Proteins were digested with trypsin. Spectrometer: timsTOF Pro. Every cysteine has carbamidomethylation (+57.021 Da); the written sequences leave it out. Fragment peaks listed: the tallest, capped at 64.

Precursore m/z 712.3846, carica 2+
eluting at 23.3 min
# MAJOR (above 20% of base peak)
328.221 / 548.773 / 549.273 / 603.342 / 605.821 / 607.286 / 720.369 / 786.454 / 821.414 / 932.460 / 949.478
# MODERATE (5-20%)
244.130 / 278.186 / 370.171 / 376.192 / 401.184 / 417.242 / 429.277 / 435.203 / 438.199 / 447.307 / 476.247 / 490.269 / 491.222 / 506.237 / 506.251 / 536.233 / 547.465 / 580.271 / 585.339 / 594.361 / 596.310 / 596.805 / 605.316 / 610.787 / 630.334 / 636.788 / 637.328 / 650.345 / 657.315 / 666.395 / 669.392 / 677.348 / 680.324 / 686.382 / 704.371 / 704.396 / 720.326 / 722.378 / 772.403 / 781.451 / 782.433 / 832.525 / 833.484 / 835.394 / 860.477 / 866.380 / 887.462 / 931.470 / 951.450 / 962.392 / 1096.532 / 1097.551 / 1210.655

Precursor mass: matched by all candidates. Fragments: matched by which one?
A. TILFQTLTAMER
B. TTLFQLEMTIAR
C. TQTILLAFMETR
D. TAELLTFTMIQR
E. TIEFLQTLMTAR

Select A (TILFQTLTAMER).

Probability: 0.99
Matched peaks: 821.414 is y7, 607.286 is y5, 328.221 is b3, 720.369 is y6, 603.342 is b5, 949.478 is y8, 548.773 is y9++, 1096.532 is y9, 596.805 is y10-NH3++, 605.316 is y10++, 435.203 is y3, 686.382 is b6-H2O, 585.339 is b5-H2O, 704.396 is b6, 596.310 is y10-H2O++, 506.237 is y4, 931.470 is y8-H2O